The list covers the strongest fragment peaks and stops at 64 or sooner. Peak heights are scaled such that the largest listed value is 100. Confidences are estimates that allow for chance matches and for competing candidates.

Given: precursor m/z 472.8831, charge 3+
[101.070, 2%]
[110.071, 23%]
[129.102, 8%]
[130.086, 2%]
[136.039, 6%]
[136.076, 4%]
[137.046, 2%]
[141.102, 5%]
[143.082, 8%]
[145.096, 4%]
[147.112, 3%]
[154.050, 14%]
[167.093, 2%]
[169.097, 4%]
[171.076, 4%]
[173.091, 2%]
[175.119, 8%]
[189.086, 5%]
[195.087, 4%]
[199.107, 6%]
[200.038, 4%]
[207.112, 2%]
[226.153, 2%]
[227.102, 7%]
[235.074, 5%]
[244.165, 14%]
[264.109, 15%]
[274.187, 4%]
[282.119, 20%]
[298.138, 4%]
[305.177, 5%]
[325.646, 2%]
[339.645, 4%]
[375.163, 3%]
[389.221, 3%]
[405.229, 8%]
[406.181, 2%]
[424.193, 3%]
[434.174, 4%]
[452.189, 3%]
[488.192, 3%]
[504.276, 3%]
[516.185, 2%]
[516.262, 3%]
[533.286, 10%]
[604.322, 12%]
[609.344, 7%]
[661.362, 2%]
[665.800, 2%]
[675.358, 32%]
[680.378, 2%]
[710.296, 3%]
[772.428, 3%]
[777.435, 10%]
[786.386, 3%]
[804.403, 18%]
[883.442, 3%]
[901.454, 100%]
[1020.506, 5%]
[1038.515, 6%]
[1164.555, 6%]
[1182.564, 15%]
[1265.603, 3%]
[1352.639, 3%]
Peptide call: SM[+15.9949]SGHPEAAQMVR - 0.99
PTMs: oxidation on M2
Monoisotopic mass: 1415.6286 Da
Share of listed intensity explained: 71%
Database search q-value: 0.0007
Precursor neutral mass: 1415.627 Da
Assignments: 101.070 Imm-Q; 110.071 Imm-H; 143.082 internal AA; 167.093 internal GH-CO; 171.076 b2-CH4SO+; 175.119 y1+; 195.087 internal GH; 199.107 internal PE-CO; 227.102 internal PE; 235.074 b2+; 264.109 internal SGH-H2O; 274.187 y2+; 282.119 internal SGH; 298.138 internal PEA; 405.229 y3+; 452.189 b5-CH4SO+; 488.192 a5+; 516.185 b5+; 516.262 y4-NH3+; 533.286 y4+; 604.322 y5+; 675.358 y6+; 786.386 y7-H2O+; 804.403 y7+; 883.442 y8-H2O+; 901.454 y8+; 1020.506 y9-H2O+; 1038.515 y9+; 1164.555 y11-H2O+; 1182.564 y11+; 1265.603 y12-CH4SO+

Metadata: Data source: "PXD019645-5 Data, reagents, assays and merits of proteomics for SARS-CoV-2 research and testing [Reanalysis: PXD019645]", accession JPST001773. Cleavage enzyme: trypsin. Acquisition instrument: Orbitrap Fusion Lumos.